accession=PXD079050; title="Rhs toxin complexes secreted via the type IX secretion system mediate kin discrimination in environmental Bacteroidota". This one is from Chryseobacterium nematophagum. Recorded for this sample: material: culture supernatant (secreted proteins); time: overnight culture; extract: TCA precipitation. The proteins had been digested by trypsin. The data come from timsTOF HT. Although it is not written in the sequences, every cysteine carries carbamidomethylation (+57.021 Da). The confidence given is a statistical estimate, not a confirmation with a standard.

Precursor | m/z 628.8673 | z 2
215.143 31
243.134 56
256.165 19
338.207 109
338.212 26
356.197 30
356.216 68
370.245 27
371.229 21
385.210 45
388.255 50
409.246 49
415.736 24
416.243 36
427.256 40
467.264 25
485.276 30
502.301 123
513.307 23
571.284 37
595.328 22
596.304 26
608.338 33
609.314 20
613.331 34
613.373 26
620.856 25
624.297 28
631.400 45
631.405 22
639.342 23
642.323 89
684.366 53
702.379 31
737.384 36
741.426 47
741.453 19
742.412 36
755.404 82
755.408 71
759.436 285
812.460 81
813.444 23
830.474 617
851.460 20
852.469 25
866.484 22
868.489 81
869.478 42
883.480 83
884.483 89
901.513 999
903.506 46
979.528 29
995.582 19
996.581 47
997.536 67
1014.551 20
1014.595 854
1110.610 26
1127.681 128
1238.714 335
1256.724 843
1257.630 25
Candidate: EILAAEKNQLK
Probability: 99%
Could also be: none found
Modified residues: none | Error: +5.1 ppm | Intensity explained: 76% | Protein match: Trigger factor (D1631_06480, A0A3M7LB21) | Protein's organism: Chryseobacterium nematophagum | Precursor neutral mass: 1255.720 Da
Annotated peaks:
215.143 31 ?
243.134 56 b(2)
256.165 19 internal LAA
338.207 109 b(3)-18
338.212 26 ?
356.197 30 ?
356.216 68 b(3)
370.245 27 y(3)-18
371.229 21 y(3)-17
385.210 45 internal LAAE
388.255 50 y(3)
409.246 49 b(4)-18
415.736 24 y(7)(2+)
416.243 36 ?
427.256 40 b(4)
467.264 25 ?
485.276 30 y(4)-17
502.301 123 y(4)
513.307 23 ?
571.284 37 ?
595.328 22 ?
596.304 26 ?
608.338 33 ?
609.314 20 ?
613.331 34 ?
613.373 26 y(5)-17
620.856 25 ?
624.297 28 ?
631.400 45 ?
631.405 22 ?
639.342 23 ?
642.323 89 ?
684.366 53 ?
702.379 31 ?
737.384 36 ?
741.426 47 y(6)-18
741.453 19 ?
742.412 36 y(6)-17
755.404 82 ?
755.408 71 ?
759.436 285 y(6)
812.460 81 y(7)-18
813.444 23 y(7)-17
830.474 617 y(7)
851.460 20 b(8)-18
852.469 25 ?
866.484 22 ?
868.489 81 ?
869.478 42 b(8)
883.480 83 ?
884.483 89 y(8)-17
901.513 999 y(8)
903.506 46 ?
979.528 29 b(9)-18
995.582 19 ?
996.581 47 y(9)-18
997.536 67 b(9)
1014.551 20 ?
1014.595 854 y(9)
1110.610 26 b(10)
1127.681 128 y(10)
1238.714 335 ?
1256.724 843 precursor
1257.630 25 ?